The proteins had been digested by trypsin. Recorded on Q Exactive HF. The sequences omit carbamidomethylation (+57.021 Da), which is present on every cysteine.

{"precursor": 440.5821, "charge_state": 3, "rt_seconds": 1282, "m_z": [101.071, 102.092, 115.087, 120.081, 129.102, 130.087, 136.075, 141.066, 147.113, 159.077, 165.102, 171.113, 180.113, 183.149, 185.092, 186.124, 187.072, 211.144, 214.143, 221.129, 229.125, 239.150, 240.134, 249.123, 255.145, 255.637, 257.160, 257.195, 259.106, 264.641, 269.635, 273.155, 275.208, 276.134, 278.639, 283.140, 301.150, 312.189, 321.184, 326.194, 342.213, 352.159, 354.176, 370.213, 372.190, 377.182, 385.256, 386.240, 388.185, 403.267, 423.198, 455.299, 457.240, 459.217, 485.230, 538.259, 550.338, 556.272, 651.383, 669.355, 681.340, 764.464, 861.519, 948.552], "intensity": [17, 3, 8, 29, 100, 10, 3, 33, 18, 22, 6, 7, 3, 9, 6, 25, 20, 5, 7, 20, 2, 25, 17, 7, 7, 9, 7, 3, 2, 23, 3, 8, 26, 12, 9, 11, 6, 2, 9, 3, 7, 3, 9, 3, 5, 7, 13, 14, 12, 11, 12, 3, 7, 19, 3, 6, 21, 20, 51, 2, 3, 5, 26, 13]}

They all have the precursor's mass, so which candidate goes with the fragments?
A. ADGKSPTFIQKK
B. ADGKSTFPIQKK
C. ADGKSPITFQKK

C
The counts of b and y ions that match are 11 for A, 9 for B and 15 for C.

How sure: high, 99%
Fragment matches: 147.113 y1 | 275.208 y2 | 403.267 y3 | 550.338 y4 | 651.383 y5 | 326.194 y5(2+) | 764.464 y6 | 861.519 y7 | 948.552 y8 | 187.072 b2 | 372.190 b4 | 459.217 b5 | 556.272 b6 | 278.639 b6(2+) | 669.355 b7 | 129.102 y1-H2O | 130.087 y1-NH3 | 257.195 y2-H2O | 385.256 y3-H2O | 386.240 y3-NH3 | 354.176 b4-H2O | 538.259 b6-H2O | 269.635 b6-H2O(2+) | 159.077 a2 | 183.149 PI-CO internal | 185.092 SP internal | 186.124 GK internal | 211.144 PI internal | 221.129 TF-CO internal | 249.123 TF internal | 255.145 GKS-H2O internal | 257.160 QK internal | 273.155 GKS internal | 276.134 FQ internal | 301.150 DGK internal | 377.182 TFQ internal | 388.185 DGKS internal | 101.071 imm Q | 120.081 imm F